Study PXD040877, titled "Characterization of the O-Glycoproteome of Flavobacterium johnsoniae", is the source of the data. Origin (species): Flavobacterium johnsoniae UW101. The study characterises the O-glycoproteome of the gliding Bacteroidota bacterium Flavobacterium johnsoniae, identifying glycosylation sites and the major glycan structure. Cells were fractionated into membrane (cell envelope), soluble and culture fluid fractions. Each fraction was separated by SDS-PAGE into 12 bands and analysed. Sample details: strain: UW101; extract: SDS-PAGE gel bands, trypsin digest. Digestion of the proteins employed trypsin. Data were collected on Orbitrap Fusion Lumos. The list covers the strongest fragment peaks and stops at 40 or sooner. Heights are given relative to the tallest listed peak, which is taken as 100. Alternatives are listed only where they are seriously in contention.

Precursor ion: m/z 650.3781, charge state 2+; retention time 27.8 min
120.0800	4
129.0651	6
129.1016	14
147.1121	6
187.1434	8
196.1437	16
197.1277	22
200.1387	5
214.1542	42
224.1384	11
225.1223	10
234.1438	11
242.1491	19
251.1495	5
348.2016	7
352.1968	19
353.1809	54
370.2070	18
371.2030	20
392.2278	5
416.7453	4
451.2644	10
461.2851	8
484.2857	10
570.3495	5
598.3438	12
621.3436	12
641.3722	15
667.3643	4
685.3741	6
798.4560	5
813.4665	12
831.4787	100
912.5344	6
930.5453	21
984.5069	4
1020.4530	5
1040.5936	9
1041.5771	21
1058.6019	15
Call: QIQVPLHLHSK
P(correct): 99%
PTMs: none
Elemental formula: C59H98N18O15
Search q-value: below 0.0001
Taxon: Flavobacterium johnsoniae
Order taken from the database: Q1-I2, P5-L6
Assignments:
120.0800	4 = none
129.0651	6 = none
129.1016	14 = y1-H2O
147.1121	6 = y1
187.1434	8 = none
196.1437	16 = none
197.1277	22 = int(VP)
200.1387	5 = none
214.1542	42 = a2
224.1384	11 = b2-H2O
225.1223	10 = b2-NH3
234.1438	11 = y2
242.1491	19 = b2
251.1495	5 = int(LH)
348.2016	7 = int(PLH)
352.1968	19 = b3-H2O
353.1809	54 = b3-NH3
370.2070	18 = b3
371.2030	20 = y3
392.2278	5 = none
416.7453	4 = none
451.2644	10 = b4-H2O
461.2851	8 = int(PLHL)
484.2857	10 = y4
570.3495	5 = none
598.3438	12 = int(PLHLH)
621.3436	12 = y5
641.3722	15 = parent-H2O++
667.3643	4 = none
685.3741	6 = int(PLHLHS)
798.4560	5 = b7-H2O
813.4665	12 = y7-H2O
831.4787	100 = y7
912.5344	6 = b8-NH3
930.5453	21 = y8
984.5069	4 = none
1020.4530	5 = none
1040.5936	9 = y9-H2O
1041.5771	21 = y9-NH3
1058.6019	15 = y9